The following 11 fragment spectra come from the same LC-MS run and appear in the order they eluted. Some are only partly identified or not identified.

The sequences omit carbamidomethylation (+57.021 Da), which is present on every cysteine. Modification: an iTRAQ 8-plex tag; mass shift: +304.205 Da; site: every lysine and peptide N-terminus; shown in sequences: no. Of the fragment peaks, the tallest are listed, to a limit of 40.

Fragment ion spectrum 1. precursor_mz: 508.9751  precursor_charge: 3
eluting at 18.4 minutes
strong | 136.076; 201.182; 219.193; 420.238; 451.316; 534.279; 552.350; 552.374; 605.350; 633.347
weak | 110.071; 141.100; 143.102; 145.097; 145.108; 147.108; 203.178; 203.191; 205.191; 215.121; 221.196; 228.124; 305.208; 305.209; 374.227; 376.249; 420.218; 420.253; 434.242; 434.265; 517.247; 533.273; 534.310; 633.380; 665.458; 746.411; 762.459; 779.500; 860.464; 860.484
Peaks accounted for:
451.32 y1 +K
552.37 y2 +T
665.46 y3 +L
779.50 y4 +N
420.24 b1 +N[+0.9840]
534.28 b2 +N
633.35 b3 +V
860.48 b5 +LN
762.46 y4-17
517.25 b2-17
605.35 a3
Peptide: N[+0.9840]NVLNLTK (confidence 0.95)
Modified residues: deamidation on N1; Calculated mass: 1523.9133 Da; Neutral mass: 1523.903 Da

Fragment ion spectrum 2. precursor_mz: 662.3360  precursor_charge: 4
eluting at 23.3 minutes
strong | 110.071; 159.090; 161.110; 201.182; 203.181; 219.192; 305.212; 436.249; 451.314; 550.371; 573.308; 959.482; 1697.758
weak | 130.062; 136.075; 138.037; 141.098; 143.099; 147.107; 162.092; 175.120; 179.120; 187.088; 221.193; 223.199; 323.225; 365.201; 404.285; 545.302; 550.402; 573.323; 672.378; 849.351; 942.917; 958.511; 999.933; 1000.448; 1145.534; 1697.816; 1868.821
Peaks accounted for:
451.31 y1 +K
436.25 b1 +M
573.31 b2 +H
672.38 b3 +V
1697.76 b11
110.07 imm. H
136.08 imm. Y
159.09 imm. W
305.21 intact tag
Peptide: MHVTMDRYEN[+0.9840]DWNVVK (confidence 0.35) / MHVTMDRYENDWN[+0.9840]VVK (confidence 0.10) / MHVTMDRYENDWNVVK via the M+1 peak (confidence 0.05) / another sequence or form (confidence 0.50)
Neutral mass: 2645.315 Da

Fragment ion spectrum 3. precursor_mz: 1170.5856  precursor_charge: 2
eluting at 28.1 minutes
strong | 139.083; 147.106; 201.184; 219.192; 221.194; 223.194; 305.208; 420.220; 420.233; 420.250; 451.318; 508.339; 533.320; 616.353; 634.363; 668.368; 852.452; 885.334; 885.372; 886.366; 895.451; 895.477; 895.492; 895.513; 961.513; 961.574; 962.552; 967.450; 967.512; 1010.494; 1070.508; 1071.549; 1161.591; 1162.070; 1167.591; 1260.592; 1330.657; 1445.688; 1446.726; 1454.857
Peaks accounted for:
451.32 y1 +K
508.34 y2 +G
668.37 y3 +C
895.49 y5 +NL
420.23 b1 +D
533.32 b2 +L
634.36 b3 +T
852.45 b5 +SM
1167.59 b8 +DLS
1330.66 b9 +Y
1445.69 b10 +N[+0.9840]
616.35 b3-18
1161.59 p-18^2
1162.07 p-17^2
Peptide: DLTSMDLSYN[+0.9840]NLCGK (confidence 0.85) / another sequence or form (confidence 0.15)
Modified residues: deamidation on N10; Calculated mass: 2339.1599 Da; Neutral mass: 2339.157 Da

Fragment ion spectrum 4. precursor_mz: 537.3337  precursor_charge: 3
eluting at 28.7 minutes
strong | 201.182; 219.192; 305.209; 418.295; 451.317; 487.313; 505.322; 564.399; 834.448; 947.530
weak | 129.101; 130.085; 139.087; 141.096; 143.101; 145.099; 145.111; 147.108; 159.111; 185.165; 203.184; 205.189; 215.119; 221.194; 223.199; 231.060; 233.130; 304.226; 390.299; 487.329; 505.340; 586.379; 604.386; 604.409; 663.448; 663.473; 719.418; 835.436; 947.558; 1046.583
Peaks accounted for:
451.32 y1 +K
564.40 y2 +I
663.47 y3 +V
418.30 b1 +I
505.32 b2 +S
604.39 b3 +V
719.42 b4 +N[+0.9840]
834.45 b5 +D
947.53 b6 +L
1046.58 b7 +V
487.31 b2-18
586.38 b3-18
390.30 a1
231.06 int. N[+0.9840]D
305.21 intact tag
Peptide: ISVN[+0.9840]DLVIK (confidence 0.99)
Modified residues: deamidation on N4; Calculated mass: 1608.9912 Da; Neutral mass: 1608.979 Da

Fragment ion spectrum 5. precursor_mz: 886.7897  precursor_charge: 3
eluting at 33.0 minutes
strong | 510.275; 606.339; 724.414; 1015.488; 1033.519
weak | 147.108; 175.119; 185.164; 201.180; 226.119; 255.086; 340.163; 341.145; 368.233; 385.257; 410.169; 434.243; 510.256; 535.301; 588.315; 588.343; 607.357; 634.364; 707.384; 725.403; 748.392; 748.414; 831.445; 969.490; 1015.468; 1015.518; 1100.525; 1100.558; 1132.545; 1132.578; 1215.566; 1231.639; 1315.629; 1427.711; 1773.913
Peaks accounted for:
175.12 y1 +R
385.26 y3 +PL
724.41 y6 +PNQ
969.49 y8 +NM
1100.53 y9 +M
1215.57 y10 +D
1427.71 y12 +IV
535.30 b2 +ET
606.34 b3 +A
831.45 b5 +PQ
1033.52 b7 +N[+0.9840]S
1132.58 b8 +V
1231.64 b9 +V
368.23 y3-17
707.38 y6-17
1015.49 b7-18
226.12 int. PQ
340.16 int. PNQ
341.15 int. PQN[+0.9840]
Peptide: ETAPQN[+0.9840]SVVIVDMNMPNQPLR (confidence 0.95)
Modified residues: deamidation on N6; Calculated mass: 2657.3460 Da; Neutral mass: 2657.347 Da

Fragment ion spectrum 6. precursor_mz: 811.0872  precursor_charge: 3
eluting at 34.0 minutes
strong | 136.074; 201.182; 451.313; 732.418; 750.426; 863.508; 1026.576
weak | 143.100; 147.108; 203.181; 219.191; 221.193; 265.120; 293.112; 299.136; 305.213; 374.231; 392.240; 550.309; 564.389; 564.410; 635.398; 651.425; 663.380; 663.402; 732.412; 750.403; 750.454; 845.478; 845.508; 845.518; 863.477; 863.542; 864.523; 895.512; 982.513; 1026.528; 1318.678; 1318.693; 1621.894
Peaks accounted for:
451.31 y1 +K
564.41 y2 +L
651.43 y3 +S
895.51 y5 +DE
982.51 y6 +S
392.24 b1 +S
550.31 b3 +TG
663.40 b4 +I
750.43 b5 +S
863.51 b6 +L
1026.58 b7 +Y
1318.68 b9 +YE
732.42 b5-18
845.51 b6-18
635.40 a4
293.11 int. YE
136.07 imm. Y
305.21 intact tag
Peptide: STGISLYYEMSDESLK (confidence 0.90)
Modified residues: only the fixed ones; Calculated mass: 2430.2450 Da; Neutral mass: 2430.240 Da

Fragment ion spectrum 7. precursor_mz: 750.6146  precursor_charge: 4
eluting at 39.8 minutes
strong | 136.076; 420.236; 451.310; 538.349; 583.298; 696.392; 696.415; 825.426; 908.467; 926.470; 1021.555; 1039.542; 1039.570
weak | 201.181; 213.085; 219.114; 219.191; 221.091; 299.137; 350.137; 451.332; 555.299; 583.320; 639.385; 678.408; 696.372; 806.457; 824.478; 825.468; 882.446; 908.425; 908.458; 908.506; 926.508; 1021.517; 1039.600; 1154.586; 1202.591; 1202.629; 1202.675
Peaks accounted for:
451.31 y1 +K
538.35 y2 +S
696.42 y4 +GT
824.48 y6 +GA
1154.59 y10
420.24 b1 +D
583.30 b2 +Y
696.39 b3 +L
825.43 b4 +E
926.47 b5 +T
1039.57 b6 +L
1202.63 b7 +Y
678.41 y4-18
806.46 y6-18
908.47 b5-18
1021.56 b6-18
555.30 a2
221.09 int. YG
136.08 imm. Y
Peptide: DYLETLYYGEYMN[+0.9840]SGAGAGTSK (confidence 0.55) / DYLETLYYGEYMNSGAGAGTSK via the M+1 peak (confidence 0.10) / another sequence or form (confidence 0.35)
Deamidation and a 13C precursor both add about 1 Da.
Neutral mass: 2998.429 Da

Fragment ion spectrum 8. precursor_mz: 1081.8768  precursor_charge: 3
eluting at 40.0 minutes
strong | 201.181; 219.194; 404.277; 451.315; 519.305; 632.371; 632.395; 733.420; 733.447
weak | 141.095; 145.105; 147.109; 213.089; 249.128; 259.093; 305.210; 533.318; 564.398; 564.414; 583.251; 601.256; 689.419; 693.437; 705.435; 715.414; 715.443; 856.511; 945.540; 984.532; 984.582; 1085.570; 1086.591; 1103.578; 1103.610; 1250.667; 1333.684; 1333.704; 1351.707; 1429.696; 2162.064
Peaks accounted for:
451.32 y1 +K
564.40 y2 +L
693.44 y3 +E
856.51 y4 +Y
984.58 y5 +Q
1429.70 y10
404.28 b1 +V
519.31 b2 +D
632.40 b3 +L
733.45 b4 +T
1103.58 b8
1250.67 b9 +F
1351.71 b10 +T
715.44 b4-18
984.53 b7-18
1085.57 b8-18
1333.70 b10-18
305.21 intact tag
Peptide: VDLTPDGTFTFSASAGSADN[+0.9840]QYELK (confidence 0.50) / VDLTPDGTFTFSASAGSADNQ[+0.9840]YELK (confidence 0.25) / VDLTPDGTFTFSASAGSADNQYELK via the M+1 peak (confidence 0.20)
Neutral mass: 3242.609 Da

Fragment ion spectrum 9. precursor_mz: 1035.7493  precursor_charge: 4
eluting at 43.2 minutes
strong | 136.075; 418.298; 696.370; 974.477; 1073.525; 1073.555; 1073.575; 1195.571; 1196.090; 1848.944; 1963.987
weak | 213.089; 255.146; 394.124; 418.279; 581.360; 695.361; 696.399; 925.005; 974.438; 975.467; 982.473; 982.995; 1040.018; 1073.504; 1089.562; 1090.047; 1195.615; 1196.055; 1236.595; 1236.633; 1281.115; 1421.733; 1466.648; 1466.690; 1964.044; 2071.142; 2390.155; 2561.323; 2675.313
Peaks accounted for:
695.36 y5
1421.73 y13
1848.94 y17
1963.99 y18 +N[+0.9840]
1040.02 y19^2 +D
1089.56 y20^2 +V
2390.16 y22 +PD
1195.57 y22^2
1281.12 y24^2 +GN
418.30 b1 +I
581.36 b2 +Y
696.40 b3 +D
974.48 b5 +YD
1073.56 b6 +V
1236.60 b7 +Y
255.15 y2-17
213.09 int. PD
394.12 int. DYD
136.08 imm. Y
696.37 y5 13C
Peptide: IYDYDVYNDLGNPDVDN[+0.9840]SLARPVLGGSSEYPYPR via the M+1 peak (confidence 0.45) / IYDYDVYN[+0.9840]DLGNPDVDN[+0.9840]SLARPVLGGSSEYPYPR (confidence 0.35) / IYDYDVYNDLGN[+0.9840]PDVDN[+0.9840]SLARPVLGGSSEYPYPR (confidence 0.05)
Species: Arachis hypogaea; Neutral mass: 4138.968 Da (M+1 peak)

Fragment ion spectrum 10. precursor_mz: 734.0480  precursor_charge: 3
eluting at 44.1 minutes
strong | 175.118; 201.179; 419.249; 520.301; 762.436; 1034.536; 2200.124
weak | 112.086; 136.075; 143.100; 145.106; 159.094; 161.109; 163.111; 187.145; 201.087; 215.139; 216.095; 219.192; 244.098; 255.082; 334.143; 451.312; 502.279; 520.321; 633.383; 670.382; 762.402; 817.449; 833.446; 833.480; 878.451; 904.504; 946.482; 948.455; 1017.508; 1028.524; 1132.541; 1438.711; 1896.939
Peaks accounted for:
175.12 y1 +R
1034.54 y8
1438.71 y12
419.25 b1 +N
520.30 b2 +T
633.38 b3 +L
762.44 b4 +E
833.48 b5 +A
904.50 b6 +A
946.48 y7-17
1017.51 y8-17
1132.54 y9-17
2200.12 p
112.09 imm. R-17
Peptide: NTLEAAFN[+0.9840]AEFNEIRR (confidence 0.98)
Modified residues: deamidation on N8; Calculated mass: 2199.1227 Da; Neutral mass: 2199.122 Da

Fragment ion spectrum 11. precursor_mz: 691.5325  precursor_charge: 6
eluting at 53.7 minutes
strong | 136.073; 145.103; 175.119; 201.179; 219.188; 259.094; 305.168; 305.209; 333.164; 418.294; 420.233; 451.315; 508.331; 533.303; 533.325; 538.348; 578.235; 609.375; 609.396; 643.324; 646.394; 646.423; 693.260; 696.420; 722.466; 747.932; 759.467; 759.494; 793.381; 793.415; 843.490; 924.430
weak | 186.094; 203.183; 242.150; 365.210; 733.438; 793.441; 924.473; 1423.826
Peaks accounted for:
175.12 y1 +R
1423.83 y10
747.93 y11^2 +A
420.23 b1 +D
533.33 b2 +I
793.42 b4 +ME
242.15 int. AGI
136.07 imm. Y
Peptide: DIMEMVAPAGPMYQAGTLSGNPLAMTAGIETLKR via the M+1 peak (confidence 0.55) / another sequence or form (confidence 0.45)
Neutral mass: 4143.151 Da (M+1 peak)

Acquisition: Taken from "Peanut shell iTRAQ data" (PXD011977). Source organism: Arachis hypogaea. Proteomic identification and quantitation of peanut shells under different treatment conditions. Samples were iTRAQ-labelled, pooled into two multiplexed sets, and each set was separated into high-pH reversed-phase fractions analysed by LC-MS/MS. Sample conditions: run type: fraction series; material: shell; extract: high-pH reversed-phase peptide fraction; itraq channels: mixed treatment conditions. Digestion: trypsin. Acquired on TripleTOF 5600.